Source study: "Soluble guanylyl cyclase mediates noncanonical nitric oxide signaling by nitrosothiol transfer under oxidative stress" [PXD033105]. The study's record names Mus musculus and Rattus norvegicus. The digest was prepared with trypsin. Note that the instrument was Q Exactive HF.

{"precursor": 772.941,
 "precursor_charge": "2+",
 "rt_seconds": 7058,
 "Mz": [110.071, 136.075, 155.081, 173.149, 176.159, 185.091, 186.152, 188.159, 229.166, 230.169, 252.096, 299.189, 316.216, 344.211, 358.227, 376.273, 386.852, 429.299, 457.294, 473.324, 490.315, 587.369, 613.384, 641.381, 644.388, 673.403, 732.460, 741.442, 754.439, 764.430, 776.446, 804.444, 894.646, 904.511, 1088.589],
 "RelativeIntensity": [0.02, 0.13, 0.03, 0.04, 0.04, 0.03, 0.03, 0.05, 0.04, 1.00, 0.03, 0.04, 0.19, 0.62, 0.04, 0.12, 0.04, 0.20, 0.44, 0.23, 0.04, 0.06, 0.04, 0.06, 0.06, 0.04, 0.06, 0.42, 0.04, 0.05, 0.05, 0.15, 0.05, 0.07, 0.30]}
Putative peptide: [TMT6plex]-NLPSYPGPNK[TMT6plex] (99%)
Modifications: a TMT 6/10/11-plex tag on the N-terminus and a TMT 6/10/11-plex tag on K10 | Theoretical neutral mass: 1543.8764 Da | Bonds covered: 8 of 9 | Measured neutral mass: 1543.867 Da
Interpreted peaks: 136.075 is immonium Y, 155.081 is internal PG, 185.091 is internal PS, 230.169 is tag ion, 316.216 is a1, 344.211 is b1, 376.273 is y1, 429.299 is a2, 457.294 is b2, 490.315 is y2, 587.369 is y3, 613.384 is a4, 641.381 is b4, 644.388 is y4, 741.442 is y5, 764.430 is p-NH3++, 776.446 is a5, 804.444 is b5, 904.511 is y6, 1088.589 is y8